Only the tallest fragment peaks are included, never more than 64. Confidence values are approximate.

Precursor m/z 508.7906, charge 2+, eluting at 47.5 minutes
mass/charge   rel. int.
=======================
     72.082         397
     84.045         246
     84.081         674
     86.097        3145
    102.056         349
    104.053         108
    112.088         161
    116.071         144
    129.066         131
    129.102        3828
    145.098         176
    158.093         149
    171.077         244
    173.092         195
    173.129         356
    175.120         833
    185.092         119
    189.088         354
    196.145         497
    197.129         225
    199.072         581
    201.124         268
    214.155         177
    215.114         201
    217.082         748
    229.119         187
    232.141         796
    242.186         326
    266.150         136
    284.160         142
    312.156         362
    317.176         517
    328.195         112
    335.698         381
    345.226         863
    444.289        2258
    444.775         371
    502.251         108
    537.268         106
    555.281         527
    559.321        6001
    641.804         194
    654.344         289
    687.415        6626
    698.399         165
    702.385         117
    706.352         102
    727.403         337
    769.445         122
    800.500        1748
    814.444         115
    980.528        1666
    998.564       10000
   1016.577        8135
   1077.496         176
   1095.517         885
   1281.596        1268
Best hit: ESIKDVIGR
Match probability: 0.99
PTMs: none; Theoretical neutral mass: 1015.5662 Da; Mass error: +0.4 ppm; Explained intensity: 62%; Cleavages seen: 7 of 8; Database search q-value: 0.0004; From protein: F-actin-uncapping protein LRRC16A (CARMIL1, Q5VZK9); Residues whose order the peaks leave open: E1-S2
Annotation:
72.082 → imm. V
84.045 → imm. E-H2O
84.081 → imm. K-NH3
86.097 → imm. L/I
102.056 → a1
112.088 → imm. R-NH3
158.093 → y1-NH3
173.129 → SI-CO internal
175.120 → y1
189.088 → a2
199.072 → b2-H2O
201.124 → SI internal
215.114 → y2-NH3
217.082 → b2
232.141 → y2
242.186 → IK internal
312.156 → b3-H2O
328.195 → y3-NH3
335.698 → y6-NH3 2+
345.226 → y3
444.289 → y4
555.281 → b5-H2O
559.321 → y5
654.344 → b6-H2O
687.415 → y6
800.500 → y7
1016.577 → p

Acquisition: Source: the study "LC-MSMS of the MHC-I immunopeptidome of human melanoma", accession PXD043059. The sample originates from Homo sapiens. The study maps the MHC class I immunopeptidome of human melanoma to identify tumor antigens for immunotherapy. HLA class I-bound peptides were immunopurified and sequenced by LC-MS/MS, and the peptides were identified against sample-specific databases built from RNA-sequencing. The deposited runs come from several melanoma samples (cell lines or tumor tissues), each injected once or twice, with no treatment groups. The sample: extract: MHC class I immunoprecipitated peptides. Prep note: protease digestion skipped. The instrument used was orbitrap.